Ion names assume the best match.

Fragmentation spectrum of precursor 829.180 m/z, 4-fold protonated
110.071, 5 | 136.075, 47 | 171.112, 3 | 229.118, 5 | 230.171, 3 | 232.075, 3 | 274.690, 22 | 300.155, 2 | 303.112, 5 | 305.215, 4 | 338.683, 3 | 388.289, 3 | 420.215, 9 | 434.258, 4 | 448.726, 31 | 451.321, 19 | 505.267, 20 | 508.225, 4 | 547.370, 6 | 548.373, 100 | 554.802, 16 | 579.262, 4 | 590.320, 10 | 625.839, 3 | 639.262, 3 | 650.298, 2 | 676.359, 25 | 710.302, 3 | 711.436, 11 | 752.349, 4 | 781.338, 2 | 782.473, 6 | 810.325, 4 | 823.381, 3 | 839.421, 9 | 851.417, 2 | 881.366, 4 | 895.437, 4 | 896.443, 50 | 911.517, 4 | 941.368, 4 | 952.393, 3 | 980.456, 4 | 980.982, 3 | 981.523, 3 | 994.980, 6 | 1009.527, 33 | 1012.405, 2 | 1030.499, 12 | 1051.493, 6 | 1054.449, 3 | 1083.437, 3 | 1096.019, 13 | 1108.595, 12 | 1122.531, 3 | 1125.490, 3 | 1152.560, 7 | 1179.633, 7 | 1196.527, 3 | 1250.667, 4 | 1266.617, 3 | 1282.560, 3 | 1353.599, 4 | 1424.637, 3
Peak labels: y1 +K[+304.2071] = 451.32 | y2 +P = 548.37 | y2^2 = 274.69 | y3 +Y = 711.44 | y4 +A = 782.47 | y5 +E = 911.52 | b1 +[+304.2071]-E = 434.26 | b4 +GGQ = 676.36 | b5 +Y = 839.42 | b6 +G = 896.44 | b7 +L = 1009.53 | b8 +V = 1108.60 | b9 +A = 1179.63 | b10 +A = 1250.67 | b18^2 = 994.98 | b19^2 +A = 1030.50 | b20^2 +M = 1096.02 | b21^2 +I = 1152.56 | b23^2 +VE = 1266.62 | int GL = 171.11 | int VE = 229.12 | int AC[+57.0215] = 232.08 | int VEA = 300.16 | int AAC[+57.0215] = 303.11 | imm. H = 110.07 | imm. Y = 136.08 | intact tag = 305.22
Hits:
1. [+304.2071]-EGGQYGLVAAC[+57.0215]AAGGQGHAMIVEAYPK[+304.2071] (0.99)
PTMs: a TMTpro tag on the N-terminus, carbamidomethylation on C11 and a TMTpro tag on K27; Formula: C133[13C]14H231N35[15N]4O43S2; Calculated monoisotopic mass: 3312.6880 Da; Protein match: Trifunctional enzyme subunit beta, mitochondrial (HADHB, P55084); Position in protein: 448-474; Neutral mass: 3312.691 Da

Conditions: In terms of species, the sample is from Homo sapiens. Sample conditions: material: cells. Peptides were produced with trypsin as the protease. Fragmentation used: HCD.